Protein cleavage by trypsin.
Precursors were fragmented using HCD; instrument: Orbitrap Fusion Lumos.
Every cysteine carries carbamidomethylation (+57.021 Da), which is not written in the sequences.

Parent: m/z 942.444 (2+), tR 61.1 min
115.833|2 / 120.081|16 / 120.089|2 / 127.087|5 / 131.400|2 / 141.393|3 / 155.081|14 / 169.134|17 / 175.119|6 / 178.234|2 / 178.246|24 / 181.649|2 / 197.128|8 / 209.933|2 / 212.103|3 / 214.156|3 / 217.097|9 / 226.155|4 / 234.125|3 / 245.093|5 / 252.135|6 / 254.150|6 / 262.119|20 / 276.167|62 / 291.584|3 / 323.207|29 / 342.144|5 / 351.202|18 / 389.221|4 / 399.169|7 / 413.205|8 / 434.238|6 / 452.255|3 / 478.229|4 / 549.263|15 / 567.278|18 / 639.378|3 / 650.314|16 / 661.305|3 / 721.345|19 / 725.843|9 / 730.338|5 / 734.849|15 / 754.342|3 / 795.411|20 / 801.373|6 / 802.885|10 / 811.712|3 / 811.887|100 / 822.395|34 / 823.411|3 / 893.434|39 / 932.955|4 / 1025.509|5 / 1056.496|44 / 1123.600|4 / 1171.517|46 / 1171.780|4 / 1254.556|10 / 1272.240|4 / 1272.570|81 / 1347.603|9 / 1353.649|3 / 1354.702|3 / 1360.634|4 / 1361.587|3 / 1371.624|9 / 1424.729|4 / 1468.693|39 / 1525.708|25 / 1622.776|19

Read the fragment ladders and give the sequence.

With a charge of 2+, the precursor at m/z 942.444 amounts to 1882.873 Da as a neutral molecule.

y series, reading in from the C-terminus, initial value water plus a proton (19.018):
y1 175.119: +156.101 = R
y2 276.167: +101.048 = T
y4 478.229: +202.062 = possibly A + M, or D + S (order not shown)
y5 549.263: +71.034 = A
y6 650.314: +101.051 = T
y7 721.345: +71.031 = A
y8 822.395: +101.050 = T
y9 893.434: +71.039 = A
y10 1056.496: +163.062 = Y
y11 1171.517: +115.021 = D
y12 1272.570: +101.053 = T
y14 1468.693: +196.123 = possibly P + V (order not shown)
y15 1525.708: +57.015 = G
y16 1622.776: +97.068 = P
Delta (MH+ - last y): 261.10 = possibly F + N (order not shown)

What the steps support is [gap 261.10]PG[gap 196.123]TDYATATA[gap 202.062]TR; they leave the rest open.

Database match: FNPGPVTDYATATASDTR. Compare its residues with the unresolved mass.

Gap 261.10 -> FN (261.111)
Gap 196.123 -> PV (196.121)
Gap 202.062 -> SD (202.059)
Peptide mass: 1882.870 Da (calculated).

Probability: 0.99
Identified fragments: 175.119 [y1] | 276.167 [y2] | 478.229 [y4] | 549.263 [y5] | 650.314 [y6] | 721.345 [y7] | 822.395 [y8] | 893.434 [y9] | 1056.496 [y10] | 1171.517 [y11] | 1272.570 [y12] | 1468.693 [y14] | 734.849 [y14²⁺] | 1525.708 [y15] | 1622.776 [y16] | 811.887 [y16²⁺] | 262.119 [b2] | 1254.556 [y12-H2O] | 725.843 [y14-H2O²⁺] | 802.885 [y16-H2O²⁺] | 245.093 [b2-NH3] | 342.144 [b3-NH3] | 399.169 [b4-NH3] | 234.125 [a2] | 127.087 [internal-PG-CO] | 155.081 [internal-PG] | 169.134 [internal-PV-CO] | 197.128 [internal-PV] | 212.103 [internal-NP] | 252.135 [internal-PGP] | 254.150 [internal-GPV] | 351.202 [internal-PGPV] | 413.205 [internal-PVTD] | 567.278 [internal-PGPVTD] | 120.081 [Imm-F]